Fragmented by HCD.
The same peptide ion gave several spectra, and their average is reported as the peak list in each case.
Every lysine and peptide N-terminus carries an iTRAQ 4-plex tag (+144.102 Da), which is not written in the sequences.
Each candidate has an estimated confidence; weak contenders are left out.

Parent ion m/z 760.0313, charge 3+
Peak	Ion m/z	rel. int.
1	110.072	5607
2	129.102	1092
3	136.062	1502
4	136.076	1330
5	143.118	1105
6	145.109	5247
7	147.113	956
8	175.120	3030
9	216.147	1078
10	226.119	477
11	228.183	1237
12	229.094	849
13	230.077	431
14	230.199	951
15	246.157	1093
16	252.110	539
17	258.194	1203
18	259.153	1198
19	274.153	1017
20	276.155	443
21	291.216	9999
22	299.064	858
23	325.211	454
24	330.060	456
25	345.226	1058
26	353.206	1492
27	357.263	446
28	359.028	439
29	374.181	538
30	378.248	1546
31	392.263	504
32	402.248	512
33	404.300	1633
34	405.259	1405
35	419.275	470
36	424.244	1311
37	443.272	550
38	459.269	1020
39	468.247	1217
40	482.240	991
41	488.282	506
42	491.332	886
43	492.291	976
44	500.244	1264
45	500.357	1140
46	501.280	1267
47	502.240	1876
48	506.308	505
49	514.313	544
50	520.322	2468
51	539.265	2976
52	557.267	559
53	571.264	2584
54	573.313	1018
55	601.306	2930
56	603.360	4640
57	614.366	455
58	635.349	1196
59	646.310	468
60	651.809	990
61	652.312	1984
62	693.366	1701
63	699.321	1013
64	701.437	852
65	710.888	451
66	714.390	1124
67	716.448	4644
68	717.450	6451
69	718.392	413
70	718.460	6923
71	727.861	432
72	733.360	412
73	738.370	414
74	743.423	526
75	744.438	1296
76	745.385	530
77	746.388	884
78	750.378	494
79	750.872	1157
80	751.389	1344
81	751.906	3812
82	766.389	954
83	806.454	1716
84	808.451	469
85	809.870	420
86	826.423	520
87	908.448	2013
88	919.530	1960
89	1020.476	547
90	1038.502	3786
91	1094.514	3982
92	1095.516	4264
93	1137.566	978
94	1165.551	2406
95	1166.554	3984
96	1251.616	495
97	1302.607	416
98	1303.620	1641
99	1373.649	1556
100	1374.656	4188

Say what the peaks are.
| m/z | ion |
|---|---|
| 291.216 | y1 +K |
| 419.275 | y2 +Q |
| 520.322 | y3 +T |
| 635.349 | y4 +D |
| 766.389 | y5 +M |
| 1038.502 | y8 +GTN |
| 1137.566 | y9 +V |
| 1251.616 | y10 +N |
| 258.194 | b1 +I |
| 443.272 | b3 +AN |
| 514.313 | b4 +A |
| 571.264 | b9 2+ |
| 402.248 | y2-NH3 |
| 482.240 | y7-H2O 2+ |
| 826.423 | b7-CH4SO |
| 230.199 | a1 |
| 110.072 | immonium H |
| 145.109 | cleaved tag |

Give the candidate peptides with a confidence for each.
IANAM(ox)NDHNVGTNMDTQK 99%

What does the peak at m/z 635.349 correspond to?
m/z: 635.349 | Ion: y4 | Description: the last 4 residues (DTQK), charge 1+

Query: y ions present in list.
y1, y2, y3, y4, y5, y8, y9 and y10.